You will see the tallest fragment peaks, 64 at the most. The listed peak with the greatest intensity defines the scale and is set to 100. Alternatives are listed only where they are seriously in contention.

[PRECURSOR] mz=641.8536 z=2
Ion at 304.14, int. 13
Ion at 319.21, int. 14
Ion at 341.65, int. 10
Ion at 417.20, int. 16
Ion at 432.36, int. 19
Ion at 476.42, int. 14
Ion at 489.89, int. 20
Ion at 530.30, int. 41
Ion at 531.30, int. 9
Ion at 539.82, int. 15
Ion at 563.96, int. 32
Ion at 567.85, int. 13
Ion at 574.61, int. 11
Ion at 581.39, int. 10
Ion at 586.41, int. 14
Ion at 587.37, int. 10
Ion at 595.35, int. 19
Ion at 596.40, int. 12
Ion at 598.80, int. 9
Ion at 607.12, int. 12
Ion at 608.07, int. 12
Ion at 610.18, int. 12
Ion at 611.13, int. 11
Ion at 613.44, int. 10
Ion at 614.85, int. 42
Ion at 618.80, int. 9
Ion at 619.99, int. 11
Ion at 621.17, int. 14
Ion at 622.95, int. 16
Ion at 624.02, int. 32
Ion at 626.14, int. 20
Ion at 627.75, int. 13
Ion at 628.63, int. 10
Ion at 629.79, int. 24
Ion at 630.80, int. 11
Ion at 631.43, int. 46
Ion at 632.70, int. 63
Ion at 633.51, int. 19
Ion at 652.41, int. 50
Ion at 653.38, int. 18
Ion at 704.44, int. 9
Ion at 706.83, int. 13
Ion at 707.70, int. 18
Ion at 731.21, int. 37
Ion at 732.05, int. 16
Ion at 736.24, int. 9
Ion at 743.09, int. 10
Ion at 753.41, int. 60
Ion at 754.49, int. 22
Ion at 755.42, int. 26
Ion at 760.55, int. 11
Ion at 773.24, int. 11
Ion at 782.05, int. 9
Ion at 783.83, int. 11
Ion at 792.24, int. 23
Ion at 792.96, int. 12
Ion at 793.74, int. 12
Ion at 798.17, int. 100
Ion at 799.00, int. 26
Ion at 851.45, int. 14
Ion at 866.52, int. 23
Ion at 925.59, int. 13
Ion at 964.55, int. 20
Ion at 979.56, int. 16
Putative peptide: GVM(ox)ILTGYLGSR, probability 0.99
Mods: oxidation on M3; Precursor error: +13.7 ppm; Explained intensity: 40%; Stretches of unproven order: G1-V2, G10-R12
Annotation: y3 = 319.21, y4 = 432.36, y5 = 595.35, y6 = 652.41, y7 = 753.41, y8 = 866.52, y9 = 979.56, y10^2 = 563.96, b3 = 304.14, b4 = 417.20, b5 = 530.30, b6 = 631.43, b8 = 851.45, b9 = 964.55, y11^2 or b6-H2O = 613.44, p-H2O^2 = 632.70, b5 M+1 = 531.30, y6 M+1 = 653.38, y7 M+1 = 754.49

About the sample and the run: Conditions of this sample: organism: Azotobacter chroococcum; strain: NCIMB 8003; material: cells. Proteolysis was carried out with trypsin. Run on Orbitrap Fusion, fragmented with CID. Fragment masses are of low resolution, good to about 0.5 m/z.